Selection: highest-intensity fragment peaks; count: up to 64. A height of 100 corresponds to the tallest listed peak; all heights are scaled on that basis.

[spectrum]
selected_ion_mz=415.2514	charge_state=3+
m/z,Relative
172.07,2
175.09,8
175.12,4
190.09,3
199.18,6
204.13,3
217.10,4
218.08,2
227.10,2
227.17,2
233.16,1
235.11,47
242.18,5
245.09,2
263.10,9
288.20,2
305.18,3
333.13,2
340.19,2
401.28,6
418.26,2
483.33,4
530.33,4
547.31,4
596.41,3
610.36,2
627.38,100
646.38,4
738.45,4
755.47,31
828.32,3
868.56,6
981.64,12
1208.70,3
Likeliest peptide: DFLLKPELLR - 99%
PTMs: none
Molecular formula: C59H98N14O15
Monoisotopic mass: 1242.7336 Da
Bond coverage: 8 of 9
Observed mass: 1242.732 Da
Assignments:
- y5, 627.38
- a2, 235.11
- y6, 755.47
- y8, 981.64
- b2, 263.10
- int(LL-CO), 199.18
- y7, 868.56
- y3, 401.28
- int(LK), 242.18
- y1, 175.12
- y6-NH3, 738.45
- y4, 530.33
- y5-NH3, 610.36
- int(PE), 227.10
- b2-H2O, 245.09
- int(LL), 227.17
- int(PEL), 340.19
- y2, 288.20

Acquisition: The material is from Homo sapiens. Cleaved with trypsin. Acquisition was done on Q Exactive. Processing: isotope clusters collapsed and converted to charge 1; other peaks left as measured.